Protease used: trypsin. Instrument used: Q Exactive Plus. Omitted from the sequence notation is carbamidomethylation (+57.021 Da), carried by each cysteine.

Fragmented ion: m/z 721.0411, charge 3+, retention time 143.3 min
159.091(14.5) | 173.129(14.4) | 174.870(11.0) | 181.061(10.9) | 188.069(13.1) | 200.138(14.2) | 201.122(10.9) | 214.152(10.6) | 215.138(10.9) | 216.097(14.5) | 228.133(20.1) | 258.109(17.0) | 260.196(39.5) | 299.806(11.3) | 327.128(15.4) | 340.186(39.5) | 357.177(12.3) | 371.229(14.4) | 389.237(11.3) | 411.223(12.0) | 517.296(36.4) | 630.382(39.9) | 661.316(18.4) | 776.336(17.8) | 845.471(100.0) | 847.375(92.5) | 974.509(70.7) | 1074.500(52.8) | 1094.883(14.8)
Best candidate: APLESYADIGGLESQIQEIK
Confidence in the match: firm, 99%
Monoisotopic mass: 2160.0950 Da
Precursor error: +3.0 ppm
Backbone bonds with an ion: 10 of 19
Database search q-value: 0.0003
Species: Plasmodium berghei
Precursor neutral mass: 2160.101 Da
Residues whose order the peaks leave open: A1-E4, S5-Y6, A7-D8, I9-G11, S14-Q15, I19-K20
Fragment assignments: 216.097: internal SQ | 228.133: internal IGG | 258.109: internal QE | 260.196: y2+ | 340.186: internal PLE | 357.177: internal ADIG | 371.229: y3-H2O+ | 389.237: y3+ | 411.223: b4+ | 517.296: y4+ | 630.382: y5+ | 661.316: b6+ | 845.471: y7+ | 847.375: b8+ | 974.509: y8+ | 1074.500: b11+